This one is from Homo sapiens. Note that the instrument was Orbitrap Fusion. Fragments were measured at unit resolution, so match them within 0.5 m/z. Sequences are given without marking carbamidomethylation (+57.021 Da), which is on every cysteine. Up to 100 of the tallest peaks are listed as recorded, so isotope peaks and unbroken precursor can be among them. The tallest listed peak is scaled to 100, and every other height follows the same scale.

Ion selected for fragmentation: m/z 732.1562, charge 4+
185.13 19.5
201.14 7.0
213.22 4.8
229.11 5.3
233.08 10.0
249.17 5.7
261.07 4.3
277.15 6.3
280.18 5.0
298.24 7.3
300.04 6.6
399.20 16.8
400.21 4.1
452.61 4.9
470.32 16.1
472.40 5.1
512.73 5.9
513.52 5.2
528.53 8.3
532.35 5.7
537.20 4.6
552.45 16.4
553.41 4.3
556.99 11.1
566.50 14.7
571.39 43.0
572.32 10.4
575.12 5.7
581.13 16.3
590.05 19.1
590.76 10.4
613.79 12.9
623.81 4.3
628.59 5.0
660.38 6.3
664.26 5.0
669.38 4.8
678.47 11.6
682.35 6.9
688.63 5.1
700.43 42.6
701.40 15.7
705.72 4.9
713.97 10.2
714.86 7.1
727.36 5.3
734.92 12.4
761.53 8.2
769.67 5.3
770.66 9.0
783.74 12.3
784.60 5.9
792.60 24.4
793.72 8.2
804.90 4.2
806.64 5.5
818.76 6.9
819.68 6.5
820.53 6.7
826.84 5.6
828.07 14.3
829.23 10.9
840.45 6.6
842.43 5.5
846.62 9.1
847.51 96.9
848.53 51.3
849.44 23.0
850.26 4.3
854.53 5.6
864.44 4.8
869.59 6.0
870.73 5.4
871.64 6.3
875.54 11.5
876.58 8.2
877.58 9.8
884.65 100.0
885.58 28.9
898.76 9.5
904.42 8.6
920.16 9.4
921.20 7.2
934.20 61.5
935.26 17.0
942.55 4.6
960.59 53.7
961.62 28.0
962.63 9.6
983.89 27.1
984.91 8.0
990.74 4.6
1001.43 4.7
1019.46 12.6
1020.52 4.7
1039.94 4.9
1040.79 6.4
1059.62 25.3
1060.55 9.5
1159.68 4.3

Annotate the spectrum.
y1 (185.13); y2 (298.24); y3 (399.20); y4 (470.32); y5 (571.39); y6 (700.43); y7 (847.51); y8 (960.59); y9 (1059.62); b5 (660.38); b7 (904.42); b8 (1019.46); b11++ (678.47); b12++ (734.92); b13++ (792.60); b14+++ (566.50); b15++ (884.65); b16++ (934.20); b17++ (983.89); y6-H2O (682.35); y8-H2O (942.55); b15-H2O++ (875.54); y3 13C (400.21); y5 13C (572.32); y6 13C (701.40); y7 13C (848.53); y8 13C (961.62); b8 13C (1020.52); y9 13C (1060.55)

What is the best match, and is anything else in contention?
- R[Label:13C(6)15N(4)]IK[Label:13C(6)15N(2)]EDEDDK[Label:13C(6)15N(2)]TVLDLAVVLFETATLR[Label:13C(6)15N(4)], firm, 99%

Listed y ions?
y1, y2, y3, y4, y5, y6, y7, y8 and y9.

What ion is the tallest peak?
The annotation at m/z 884.65 is b15++, which stands for the first 15 residues (RIKEDEDDKTVLDLA), charge 2+.

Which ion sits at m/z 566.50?
The ion observed at m/z 566.50 is b14+++. It represents the first 14 residues (RIKEDEDDKTVLDL), charge 3+.